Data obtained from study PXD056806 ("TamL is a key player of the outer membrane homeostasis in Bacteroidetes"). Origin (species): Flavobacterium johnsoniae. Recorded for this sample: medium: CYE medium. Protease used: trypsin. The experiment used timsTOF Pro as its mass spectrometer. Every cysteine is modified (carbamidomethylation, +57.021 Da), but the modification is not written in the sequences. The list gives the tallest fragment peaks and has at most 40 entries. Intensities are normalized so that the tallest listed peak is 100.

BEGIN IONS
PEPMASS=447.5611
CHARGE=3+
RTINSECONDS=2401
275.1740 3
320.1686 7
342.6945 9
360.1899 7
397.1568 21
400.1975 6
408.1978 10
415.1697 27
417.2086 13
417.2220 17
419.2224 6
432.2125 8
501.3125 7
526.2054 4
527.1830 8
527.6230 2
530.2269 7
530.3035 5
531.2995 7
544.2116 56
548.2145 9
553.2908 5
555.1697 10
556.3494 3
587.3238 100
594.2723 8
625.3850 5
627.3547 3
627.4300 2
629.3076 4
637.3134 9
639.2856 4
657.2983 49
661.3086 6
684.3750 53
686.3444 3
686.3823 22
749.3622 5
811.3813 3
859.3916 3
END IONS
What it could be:
  HNYEIPGIGGQR 0.99
Calculated mass: 1339.6633 Da
Matched intensity: 68%
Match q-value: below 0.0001
Precursor neutral mass: 1339.661 Da
Fragment ions: 417.2220 = y4, 530.3035 = y5, 587.3238 = y6, 684.3750 = y7, 342.6945 = y7 2+, 415.1697 = b3, 544.2116 = b4, 657.2983 = b5, 811.3813 = b7, 400.1975 = y4-NH3, 397.1568 = b3-H2O, 526.2054 = b4-H2O, 527.1830 = b4-NH3, 639.2856 = b5-H2O, 629.3076 = a5